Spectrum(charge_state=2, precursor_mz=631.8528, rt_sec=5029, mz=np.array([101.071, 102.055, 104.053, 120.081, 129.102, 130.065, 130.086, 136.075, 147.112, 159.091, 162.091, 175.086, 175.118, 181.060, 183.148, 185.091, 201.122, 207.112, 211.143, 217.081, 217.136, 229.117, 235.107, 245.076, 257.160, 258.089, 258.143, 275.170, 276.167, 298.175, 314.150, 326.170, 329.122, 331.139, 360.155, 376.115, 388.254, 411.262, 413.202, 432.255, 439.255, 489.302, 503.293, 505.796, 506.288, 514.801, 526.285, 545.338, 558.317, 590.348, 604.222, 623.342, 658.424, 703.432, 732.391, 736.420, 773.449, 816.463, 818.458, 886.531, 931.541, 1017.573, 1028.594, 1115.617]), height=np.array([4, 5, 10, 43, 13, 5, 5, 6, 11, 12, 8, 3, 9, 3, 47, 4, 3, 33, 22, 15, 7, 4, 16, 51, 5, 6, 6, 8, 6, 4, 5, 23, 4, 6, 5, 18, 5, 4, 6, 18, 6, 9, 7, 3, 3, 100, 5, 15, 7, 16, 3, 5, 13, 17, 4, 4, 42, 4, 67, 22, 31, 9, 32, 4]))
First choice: FSPLDLTTLQK
Estimated confidence: confident
Mods: none
Chemical formula: C58H95N13O18
Explained intensity: 63%
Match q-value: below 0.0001
Neutral mass: 1261.691 Da
Order not shown by the fragments: none
Peak annotations:
mz,ion
147.112,y1 +K
275.170,y2 +Q
388.254,y3 +L
489.302,y4 +T
590.348,y5 +T
703.432,y6 +L
818.458,y7 +D
931.541,y8 +L
1028.594,y9 +P
514.801,y9^2
1115.617,y10 +S
558.317,y10^2
235.107,b2 +FS
129.102,y1-18
130.086,y1-17
257.160,y2-18
258.143,y2-17
505.796,y9-18^2
506.288,y9-17^2
314.150,b3-18
207.112,a2
623.342,precursor-17^2
183.148,internal PL-28
185.091,internal SP
201.122,internal LD-28
211.143,internal PL
229.117,internal LD
298.175,internal SPL
326.170,internal PLD
413.202,internal SPLD
439.255,internal PLDL
101.071,immonium Q
120.081,immonium F

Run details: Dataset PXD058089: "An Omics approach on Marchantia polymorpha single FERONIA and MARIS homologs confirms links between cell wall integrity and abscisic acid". The sample material stems from Marchantia polymorpha. Conditions of this sample: run type: fraction series; material: thallus with rhizoids; pooled conditions: Tak-1, Tak-2, Mpfer-1, Mpmri-1; extract: strong cation exchange fractionation; fraction: SCX fraction 8. Digestion of the proteins employed trypsin. Precursors were fragmented using HCD; instrument: Q Exactive Plus.